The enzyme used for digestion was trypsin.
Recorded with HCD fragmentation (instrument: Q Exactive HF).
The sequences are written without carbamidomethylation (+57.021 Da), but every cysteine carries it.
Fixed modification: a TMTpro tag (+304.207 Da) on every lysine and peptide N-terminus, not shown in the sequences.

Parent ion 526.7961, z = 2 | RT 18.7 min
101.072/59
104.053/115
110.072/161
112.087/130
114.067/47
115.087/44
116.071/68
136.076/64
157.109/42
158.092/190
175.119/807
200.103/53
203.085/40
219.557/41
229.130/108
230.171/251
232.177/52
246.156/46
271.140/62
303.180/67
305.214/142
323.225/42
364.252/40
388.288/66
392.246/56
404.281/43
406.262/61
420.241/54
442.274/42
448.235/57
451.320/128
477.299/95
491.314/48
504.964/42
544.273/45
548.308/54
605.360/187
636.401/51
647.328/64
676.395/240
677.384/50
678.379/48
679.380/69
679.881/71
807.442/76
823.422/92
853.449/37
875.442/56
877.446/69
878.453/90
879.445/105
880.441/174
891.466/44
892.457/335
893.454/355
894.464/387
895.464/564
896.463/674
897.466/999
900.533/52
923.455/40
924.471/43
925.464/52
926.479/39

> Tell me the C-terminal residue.
Arginine (R)

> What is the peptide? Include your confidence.
TAQAMAR
Chance of being right: 99%

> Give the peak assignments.
101.07: imm Q, 104.05: imm M, 112.09: imm R-NH3, 157.11: y1-H2O, 158.09: y1-NH3, 175.12: y1, 229.13: y2-NH3, 246.16: y2, 271.14: internal AQA, 305.21: intact tag, 406.26: b1, 448.24: y4, 477.30: b2, 605.36: b3, 647.33: y6, 676.40: b4, 807.44: b5

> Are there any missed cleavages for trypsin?
Count: 0.

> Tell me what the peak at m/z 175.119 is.
m/z 175.119 represents y1, namely the last residue (R), charge 1+.